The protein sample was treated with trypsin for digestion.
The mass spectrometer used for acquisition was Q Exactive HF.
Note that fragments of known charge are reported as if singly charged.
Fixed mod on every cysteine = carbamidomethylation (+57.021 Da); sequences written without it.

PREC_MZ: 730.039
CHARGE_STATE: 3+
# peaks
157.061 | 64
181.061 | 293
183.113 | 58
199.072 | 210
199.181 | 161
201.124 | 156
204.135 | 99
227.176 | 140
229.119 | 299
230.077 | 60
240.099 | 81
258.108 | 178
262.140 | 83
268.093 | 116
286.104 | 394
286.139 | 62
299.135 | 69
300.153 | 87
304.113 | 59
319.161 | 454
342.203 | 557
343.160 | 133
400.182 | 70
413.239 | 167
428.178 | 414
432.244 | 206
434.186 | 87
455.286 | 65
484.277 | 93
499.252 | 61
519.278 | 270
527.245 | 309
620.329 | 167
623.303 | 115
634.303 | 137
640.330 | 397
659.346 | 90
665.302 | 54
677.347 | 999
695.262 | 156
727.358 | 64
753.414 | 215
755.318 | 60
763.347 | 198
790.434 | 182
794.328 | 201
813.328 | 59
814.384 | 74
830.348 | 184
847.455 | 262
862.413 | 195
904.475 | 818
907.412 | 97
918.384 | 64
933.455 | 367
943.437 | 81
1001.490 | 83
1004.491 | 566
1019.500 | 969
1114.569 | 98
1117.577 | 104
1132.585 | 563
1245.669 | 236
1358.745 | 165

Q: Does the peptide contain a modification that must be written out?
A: Yes. What should be reported: acetylation on the N-terminus.

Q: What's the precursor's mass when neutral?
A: Mass (neutral) 2187.095 Da, computed as (m/z − 1.00728) × 3.

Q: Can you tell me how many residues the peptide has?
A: It has 22 residues.

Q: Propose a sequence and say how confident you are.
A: (+42.01)-SSSPSNEVLILDGGLGTSLGDK
Confidence in the match: almost certain

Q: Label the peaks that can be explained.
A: int. SL-H2O 183.11 | b2-H2O 199.07 | int. LI-CO 199.18 | int. SL 201.12 | int. LI 227.18 | int. EV 229.12 | int. DGG 230.08 | y2 262.14 | b3-H2O 286.10 | int. LDG 286.14 | int. PSN 299.14 | b3 304.11 | y3 319.16 | int. EVL 342.20 | int. NEV 343.16 | int. PSNE 428.18 | y4 432.24 | int. EVLI 455.29 | y5 519.28 | int. PSNEV 527.25 | y6 620.33 | int. PSNEVL 640.33 | y7 677.35 | y8 790.43 | b8-NH3 813.33 | b8 830.35 | y9 847.46 | y10 904.48 | b9 943.44 | y11-H2O 1001.49 | y11 1019.50 | y12-H2O 1114.57 | y12 1132.59 | y13 1245.67 | y14 1358.75

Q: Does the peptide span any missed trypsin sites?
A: Count: 0.

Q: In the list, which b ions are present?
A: b3, b8 and b9.